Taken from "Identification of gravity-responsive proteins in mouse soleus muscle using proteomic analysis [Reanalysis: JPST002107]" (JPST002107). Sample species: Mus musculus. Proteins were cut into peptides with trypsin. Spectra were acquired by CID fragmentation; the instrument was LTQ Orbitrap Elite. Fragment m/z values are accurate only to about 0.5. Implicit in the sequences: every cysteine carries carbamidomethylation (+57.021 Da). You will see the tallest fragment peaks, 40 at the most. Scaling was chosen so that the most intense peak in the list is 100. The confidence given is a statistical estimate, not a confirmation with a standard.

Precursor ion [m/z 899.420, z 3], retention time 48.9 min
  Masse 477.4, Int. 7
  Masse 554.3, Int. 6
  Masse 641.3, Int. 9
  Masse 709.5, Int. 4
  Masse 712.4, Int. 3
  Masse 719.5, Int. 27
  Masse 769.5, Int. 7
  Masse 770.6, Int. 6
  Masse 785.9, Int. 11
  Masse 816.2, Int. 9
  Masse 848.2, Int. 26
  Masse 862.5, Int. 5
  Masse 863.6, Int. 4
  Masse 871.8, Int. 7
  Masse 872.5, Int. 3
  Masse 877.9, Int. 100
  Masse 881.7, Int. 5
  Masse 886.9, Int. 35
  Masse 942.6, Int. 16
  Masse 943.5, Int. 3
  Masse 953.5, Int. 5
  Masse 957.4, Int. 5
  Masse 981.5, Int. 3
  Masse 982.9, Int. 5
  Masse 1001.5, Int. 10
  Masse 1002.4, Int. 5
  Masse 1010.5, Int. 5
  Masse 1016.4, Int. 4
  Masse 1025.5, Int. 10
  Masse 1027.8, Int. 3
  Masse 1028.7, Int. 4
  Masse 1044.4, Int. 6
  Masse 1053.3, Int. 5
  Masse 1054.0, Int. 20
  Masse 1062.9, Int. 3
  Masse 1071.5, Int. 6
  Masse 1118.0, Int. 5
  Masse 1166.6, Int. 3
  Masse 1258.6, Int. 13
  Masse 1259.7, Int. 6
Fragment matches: none
Candidate sequences: not identified
Observed mass: 2695.238 Da